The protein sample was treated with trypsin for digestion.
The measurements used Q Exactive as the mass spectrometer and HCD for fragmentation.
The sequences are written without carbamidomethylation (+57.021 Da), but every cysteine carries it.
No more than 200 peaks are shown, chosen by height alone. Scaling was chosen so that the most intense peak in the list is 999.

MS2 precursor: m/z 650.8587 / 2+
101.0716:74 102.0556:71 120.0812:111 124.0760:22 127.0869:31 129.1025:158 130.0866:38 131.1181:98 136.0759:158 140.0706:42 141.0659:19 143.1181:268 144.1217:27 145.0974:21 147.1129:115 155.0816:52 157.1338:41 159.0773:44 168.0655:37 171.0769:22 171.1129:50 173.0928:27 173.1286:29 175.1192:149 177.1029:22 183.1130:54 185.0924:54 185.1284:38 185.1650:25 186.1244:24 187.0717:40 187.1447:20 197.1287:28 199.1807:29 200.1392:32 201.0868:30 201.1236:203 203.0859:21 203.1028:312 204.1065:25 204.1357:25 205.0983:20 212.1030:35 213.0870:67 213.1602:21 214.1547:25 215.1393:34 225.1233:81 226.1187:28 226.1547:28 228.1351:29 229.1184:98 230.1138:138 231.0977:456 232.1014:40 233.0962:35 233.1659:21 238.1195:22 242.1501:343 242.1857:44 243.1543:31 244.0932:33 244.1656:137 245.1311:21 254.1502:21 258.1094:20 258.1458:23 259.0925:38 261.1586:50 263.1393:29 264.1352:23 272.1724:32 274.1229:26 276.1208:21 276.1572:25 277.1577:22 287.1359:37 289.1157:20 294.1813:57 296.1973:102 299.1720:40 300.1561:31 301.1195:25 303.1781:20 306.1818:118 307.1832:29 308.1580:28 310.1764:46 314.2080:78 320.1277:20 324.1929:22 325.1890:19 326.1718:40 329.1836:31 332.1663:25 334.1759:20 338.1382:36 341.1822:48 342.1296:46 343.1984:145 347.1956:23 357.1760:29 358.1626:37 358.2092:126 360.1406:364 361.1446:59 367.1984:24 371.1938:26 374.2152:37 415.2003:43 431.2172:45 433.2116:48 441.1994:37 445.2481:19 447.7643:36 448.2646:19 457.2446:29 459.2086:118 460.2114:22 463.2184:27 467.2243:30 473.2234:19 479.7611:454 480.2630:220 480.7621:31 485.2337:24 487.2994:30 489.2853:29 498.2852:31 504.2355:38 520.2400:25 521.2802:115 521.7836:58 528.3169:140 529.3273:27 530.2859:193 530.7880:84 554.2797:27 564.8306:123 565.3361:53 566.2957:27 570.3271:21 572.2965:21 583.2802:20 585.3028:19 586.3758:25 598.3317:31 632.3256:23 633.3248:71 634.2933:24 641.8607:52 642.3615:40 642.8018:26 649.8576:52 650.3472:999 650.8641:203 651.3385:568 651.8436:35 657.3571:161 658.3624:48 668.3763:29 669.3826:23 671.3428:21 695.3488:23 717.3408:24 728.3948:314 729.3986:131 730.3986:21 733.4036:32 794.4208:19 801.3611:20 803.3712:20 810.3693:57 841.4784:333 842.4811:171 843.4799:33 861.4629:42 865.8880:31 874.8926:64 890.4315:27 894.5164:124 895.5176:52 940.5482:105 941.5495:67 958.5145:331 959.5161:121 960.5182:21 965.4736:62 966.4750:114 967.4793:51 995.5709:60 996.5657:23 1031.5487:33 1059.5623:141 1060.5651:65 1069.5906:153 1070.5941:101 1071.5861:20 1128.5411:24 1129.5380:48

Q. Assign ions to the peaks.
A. y1 +R = 175.1192 | y2 +Q = 303.1781 | y3 +A = 374.2152 | y4 +L = 487.2994 | y6 +M(ox)V = 733.4036 | y8 +GA = 861.4629 | y9 +P = 958.5145 | y9^2 = 479.7611 | y10 +T = 1059.5623 | y10^2 = 530.2859 | b2 +LQ = 242.1501 | b3 +T = 343.1984 | y9-64 = 894.5164 | y9-64^2 = 447.7643 | y10-64 = 995.5709 | y10-64^2 = 498.2852 | y10-18^2 = 521.2802 | b2-17 = 225.1233 | b3-18 = 325.1890 | b3-17 = 326.1718 | a2 = 214.1547 | internal PGA = 226.1187 | immonium Q = 101.0716 | b2+i = 243.1543 | y9-64^2+i = 448.2646 | y9^2+i = 480.2630 | y9^2+2i = 480.7621 | y10-18^2+i = 521.7836 | y10^2+i = 530.7880 | y9-64+i = 895.5176 | y9+i = 959.5161 | y9+2i = 960.5182 | y10-64+i = 996.5657 | y10+i = 1060.5651

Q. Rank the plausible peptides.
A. LQTPGAM(ox)VLAQR, high
Probable co-eluting peptide: TEEVLAEGINPK, 2+, precursor 650.34. Ions: y1 = 147.1129 | b2 = 231.0977 | y2 = 244.1656 | y3 = 358.2092 | b3 = 360.1406 | b4 = 459.2086 | y5 = 528.3169 | b5 = 572.2965 | y6 = 657.3571 | y7 = 728.3948 | y8 = 841.4784 | y9 = 940.5482 | y10 = 1069.5906